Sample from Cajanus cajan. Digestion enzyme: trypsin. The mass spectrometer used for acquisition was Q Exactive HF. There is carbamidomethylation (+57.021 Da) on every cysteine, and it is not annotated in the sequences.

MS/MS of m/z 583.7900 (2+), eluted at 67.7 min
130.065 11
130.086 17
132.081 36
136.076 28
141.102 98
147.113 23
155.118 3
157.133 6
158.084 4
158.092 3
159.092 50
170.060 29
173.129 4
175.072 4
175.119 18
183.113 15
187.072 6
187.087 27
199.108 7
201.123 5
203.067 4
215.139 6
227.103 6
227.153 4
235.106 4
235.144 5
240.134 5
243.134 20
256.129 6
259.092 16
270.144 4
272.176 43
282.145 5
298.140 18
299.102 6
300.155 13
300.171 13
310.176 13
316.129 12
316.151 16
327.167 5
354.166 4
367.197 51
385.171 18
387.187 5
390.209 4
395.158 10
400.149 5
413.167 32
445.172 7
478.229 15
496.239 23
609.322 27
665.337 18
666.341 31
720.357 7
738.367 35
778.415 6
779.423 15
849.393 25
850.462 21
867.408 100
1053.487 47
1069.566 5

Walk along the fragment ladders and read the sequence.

Precursor m/z 583.7900 at 2+ works out to 1165.565 Da neutral mass.

y series from the C-terminal end, starting value H2O + H+ (19.018):
y1 147.113: +128.095 = K
y2 310.176: +163.063 = Y
y3 367.197: +57.021 = G
y4 496.239: +129.042 = E
y5 609.322: +113.083 = L/I
y6 738.367: +129.045 = E
y7 867.408: +129.041 = E
y8 1053.487: +186.079 = W
From the final y ion to the full peptide (MH+): 113.09 = L/I

The matching peptide is IWEELEGYK; 1165.566 Da is its calculated mass. Caveat: nothing in these steps tells L from I.

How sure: 0.99
Annotated peaks:
147.113	y1
310.176	y2
367.197	y3
496.239	y4
609.322	y5
738.367	y6
867.408	y7
1053.487	y8
300.171	b2
130.086	y1-NH3
478.229	y4-H2O
720.357	y6-H2O
849.393	y7-H2O
272.176	a2
187.072	int EG
215.139	int EL-CO
243.134	int EL
259.092	int EE
282.145	int LEG-H2O
300.155	int LEG
316.129	int WE
445.172	int WEE
136.076	immonium Y
159.092	immonium W
Another precursor seems to contribute: DSIAIGAFGASR, charge 2, m/z 582.80; its peaks: y1 175.119, b2 203.067, b3 316.151, b4 387.187, y4 390.209, y7 665.337, y8 778.415